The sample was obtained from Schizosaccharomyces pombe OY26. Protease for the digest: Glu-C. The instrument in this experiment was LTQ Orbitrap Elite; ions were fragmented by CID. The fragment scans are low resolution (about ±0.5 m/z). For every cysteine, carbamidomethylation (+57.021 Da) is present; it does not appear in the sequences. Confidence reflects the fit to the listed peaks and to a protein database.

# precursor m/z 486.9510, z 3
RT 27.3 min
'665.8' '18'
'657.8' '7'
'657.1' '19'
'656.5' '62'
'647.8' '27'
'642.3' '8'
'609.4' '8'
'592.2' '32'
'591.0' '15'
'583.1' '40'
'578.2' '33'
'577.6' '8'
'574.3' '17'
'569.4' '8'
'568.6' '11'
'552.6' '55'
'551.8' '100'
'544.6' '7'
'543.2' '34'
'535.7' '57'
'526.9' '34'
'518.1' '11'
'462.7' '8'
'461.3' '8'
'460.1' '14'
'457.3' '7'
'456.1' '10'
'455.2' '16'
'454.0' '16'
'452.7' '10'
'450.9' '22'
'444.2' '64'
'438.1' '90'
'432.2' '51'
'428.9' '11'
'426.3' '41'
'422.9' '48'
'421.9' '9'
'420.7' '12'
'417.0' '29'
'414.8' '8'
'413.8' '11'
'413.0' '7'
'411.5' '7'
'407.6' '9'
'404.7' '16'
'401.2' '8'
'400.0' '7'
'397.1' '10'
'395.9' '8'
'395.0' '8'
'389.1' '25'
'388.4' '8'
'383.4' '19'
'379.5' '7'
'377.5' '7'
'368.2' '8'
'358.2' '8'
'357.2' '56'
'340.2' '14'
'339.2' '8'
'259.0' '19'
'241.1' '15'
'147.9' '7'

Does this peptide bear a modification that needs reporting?
Nope.

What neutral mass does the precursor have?
By the relation M = (m/z − 1.00728) × 3, M is 1457.831 Da.

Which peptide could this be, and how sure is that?
KIDRRSGKKIEE, confident

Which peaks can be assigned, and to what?
147.9 -> y1+ | 339.2 -> b3-H2O+ | 340.2 -> b3-NH3+ | 357.2 -> b3+ | 358.2 -> b3+ isotope | 395.9 -> y7++ | 407.6 -> b7++ | 438.1 -> b11+++ | 518.1 -> y4+ | 535.7 -> b9++ | 551.8 -> y9++ | 592.2 -> b10++ | 609.4 -> y10++ | 656.5 -> b11++ | 665.8 -> y11++

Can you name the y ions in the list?
y1, y4, y7, y9, y10 and y11.